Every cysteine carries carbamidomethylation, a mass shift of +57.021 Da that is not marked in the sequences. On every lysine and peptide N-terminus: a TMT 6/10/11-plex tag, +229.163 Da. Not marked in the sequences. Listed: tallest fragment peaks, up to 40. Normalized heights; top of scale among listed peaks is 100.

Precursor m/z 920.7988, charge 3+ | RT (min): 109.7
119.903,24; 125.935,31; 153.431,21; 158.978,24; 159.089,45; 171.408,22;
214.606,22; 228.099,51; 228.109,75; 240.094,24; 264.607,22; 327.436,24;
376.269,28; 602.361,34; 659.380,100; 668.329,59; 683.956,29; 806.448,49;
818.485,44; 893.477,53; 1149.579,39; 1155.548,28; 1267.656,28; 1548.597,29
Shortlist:
#1 LLFSQGCNWIQQYSFGPEK | strong
Modifications: only the fixed ones; Monoisotopic mass: 2759.4147 Da; Intensity explained: 43%; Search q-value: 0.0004; Protein: Inactive ubiquitin thioesterase OTULINL (Otulinl, Q3TVP5); Species: Mus musculus; Order not shown by the fragments: L1-Q5, G6-N8, W9-Y13, P17-E18
Marked peaks: y1 +K 376.27; y3 +PE 602.36; y4 +G 659.38; y5 +F 806.45; y6 +S 893.48; b5 818.49; b8 +GCN 1149.58; immonium W 159.09

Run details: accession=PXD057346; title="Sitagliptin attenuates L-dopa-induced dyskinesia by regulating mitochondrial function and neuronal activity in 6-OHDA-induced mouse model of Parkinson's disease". The sample under study is from Mus musculus. Experimental condition: run type: fraction series; material: striatum; mixed conditions: vehicle + L-dopa and sitagliptin + L-dopa; fraction: fraction 07. Peptides were generated by digestion with trypsin. The instrument in this experiment was Orbitrap Exploris 240; ions were fragmented by HCD.